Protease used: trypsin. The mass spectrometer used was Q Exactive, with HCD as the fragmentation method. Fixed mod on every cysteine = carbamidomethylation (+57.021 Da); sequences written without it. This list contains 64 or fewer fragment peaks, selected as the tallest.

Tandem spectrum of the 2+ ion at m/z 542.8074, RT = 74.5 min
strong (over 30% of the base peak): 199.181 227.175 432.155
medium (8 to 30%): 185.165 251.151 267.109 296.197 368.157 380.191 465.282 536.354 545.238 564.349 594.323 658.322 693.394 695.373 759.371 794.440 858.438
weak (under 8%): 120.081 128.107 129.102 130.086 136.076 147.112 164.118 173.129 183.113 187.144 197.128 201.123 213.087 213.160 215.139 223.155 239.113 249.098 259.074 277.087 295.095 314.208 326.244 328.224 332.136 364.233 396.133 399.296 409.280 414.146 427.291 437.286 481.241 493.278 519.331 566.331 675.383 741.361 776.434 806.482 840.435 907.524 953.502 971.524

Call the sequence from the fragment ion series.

The precursor at m/z 542.8074 with charge 2+ has a neutral mass of 1083.600 Da.

y series, C-terminal end first, starting from the mass of water plus a proton (19.018):
y2 295.095: +276.077 = a gap (could be E + M(+15.99), in either order)
y3 432.155: +137.060 = H
y4 545.238: +113.083 = L/I
y5 658.322: +113.084 = L/I
y6 759.371: +101.049 = T
y7 858.438: +99.067 = V
y8 971.524: +113.086 = L/I
Remaining mass between the last y ion and MH+: 113.08 = L/I

b series (read from the N-terminus; start 1.007, a proton):
b2 227.175: +226.168 = a mass that would fit L/I + L/I
b3 326.244: +99.069 = V
b4 427.291: +101.047 = T

What the steps support is LLVTLLH[276.077]; they leave the rest open. Mass does not tell L from I, so L stands for either.

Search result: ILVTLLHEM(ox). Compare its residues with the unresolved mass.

276.077 = EM(ox) (calculated 276.078)
Whole peptide: calculated 1083.600 Da, measured 1083.600.

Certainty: 0.99
Fragment annotation: {"y2": 295.095, "y3": 432.155, "y4": 545.238, "y5": 658.322, "y6": 759.371, "y6^2+": 380.191, "y7": 858.438, "y8": 971.524, "b2": 227.175, "b3": 326.244, "b4": 427.291, "y2-H2O": 277.087, "y3-CH4SO": 368.157, "y3-H2O": 414.146, "y4-CH4SO": 481.241, "y5-CH4SO": 594.323, "y6-CH4SO": 695.373, "y6-H2O": 741.361, "y7-CH4SO": 794.440, "y7-H2O": 840.435, "y8-CH4SO": 907.524, "b4-H2O": 409.280, "a2": 199.181, "a4": 399.296, "internal VT-CO": 173.129, "internal VT-H2O": 183.113, "internal LV-CO": 185.165, "internal TL-CO": 187.144, "internal TL-H2O": 197.128, "internal VT": 201.123, "internal LV": 213.160, "internal TL": 215.139, "internal LH-CO": 223.155, "internal HE-CO": 239.113, "internal HE-H2O": 249.098, "internal LH": 251.151, "internal HE": 267.109, "internal LVT-H2O": 296.197, "internal LVT": 314.208, "internal TLL": 328.224, "internal LLH": 364.233, "internal TLLH": 465.282, "internal LLHE": 493.278}